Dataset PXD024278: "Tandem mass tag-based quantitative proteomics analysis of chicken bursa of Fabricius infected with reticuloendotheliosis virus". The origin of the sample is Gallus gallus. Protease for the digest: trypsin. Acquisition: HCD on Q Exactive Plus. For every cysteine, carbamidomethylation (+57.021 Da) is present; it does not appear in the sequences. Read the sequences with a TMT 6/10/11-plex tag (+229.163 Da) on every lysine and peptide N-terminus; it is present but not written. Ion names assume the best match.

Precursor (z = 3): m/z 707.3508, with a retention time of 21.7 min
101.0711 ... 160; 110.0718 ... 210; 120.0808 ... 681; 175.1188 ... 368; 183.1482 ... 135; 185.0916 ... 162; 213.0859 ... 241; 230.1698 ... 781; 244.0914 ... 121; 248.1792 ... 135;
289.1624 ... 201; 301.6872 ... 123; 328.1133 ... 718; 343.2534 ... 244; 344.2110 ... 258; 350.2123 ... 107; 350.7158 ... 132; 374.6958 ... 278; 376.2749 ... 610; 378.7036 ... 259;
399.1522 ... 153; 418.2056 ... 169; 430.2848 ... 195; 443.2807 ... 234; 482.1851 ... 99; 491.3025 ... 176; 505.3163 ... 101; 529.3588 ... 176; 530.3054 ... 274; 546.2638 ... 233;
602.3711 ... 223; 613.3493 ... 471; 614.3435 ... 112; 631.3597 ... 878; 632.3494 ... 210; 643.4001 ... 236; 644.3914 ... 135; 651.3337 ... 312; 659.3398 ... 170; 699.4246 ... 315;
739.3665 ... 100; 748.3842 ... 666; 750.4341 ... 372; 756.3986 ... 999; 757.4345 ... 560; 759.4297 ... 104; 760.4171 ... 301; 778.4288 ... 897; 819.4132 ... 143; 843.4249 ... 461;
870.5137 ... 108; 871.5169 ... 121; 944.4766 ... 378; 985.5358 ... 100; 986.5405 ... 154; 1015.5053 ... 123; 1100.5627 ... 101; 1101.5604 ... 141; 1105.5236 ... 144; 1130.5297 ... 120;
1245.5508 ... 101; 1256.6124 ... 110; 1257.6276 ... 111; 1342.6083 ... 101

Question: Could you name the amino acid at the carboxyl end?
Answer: Arginine, i.e. R.

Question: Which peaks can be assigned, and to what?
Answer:
101.0711: Imm-Q
120.0808: Imm-F
175.1188: y1
185.0916: int SP
213.0859: int PD
230.1698: tag ion
244.0914: int EN
289.1624: y2
328.1133: int PDD
344.2110: b1
378.7036: y6 2+
399.1522: int PDDA
418.2056: y3
443.2807: b2
530.3054: b3
546.2638: y4
613.3493: b4-H2O
614.3435: b4-NH3
631.3597: b4
659.3398: y5
739.3665: y6-NH3
750.4341: a5
756.3986: y6
760.4171: b5-H2O
778.4288: b5
843.4249: y7
944.4766: y8
1015.5053: y9
1105.5236: b8
1130.5297: y10
1245.5508: y11
1342.6083: y12

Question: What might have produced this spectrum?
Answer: NVSTFPDDATSPLQENR
P(correct): 99%
Lower-ranked matches: nothing close

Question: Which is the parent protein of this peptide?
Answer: Importin subunit alpha (KPNA2, A0A1L1RX89), residues 51 to 67.

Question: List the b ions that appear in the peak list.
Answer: b1, b2, b3, b4, b5 and b8.

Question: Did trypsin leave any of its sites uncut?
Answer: It has none.

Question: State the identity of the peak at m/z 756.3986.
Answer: The signal at m/z 756.3986 corresponds to y6, namely the last 6 residues (PLQENR), charge 1+.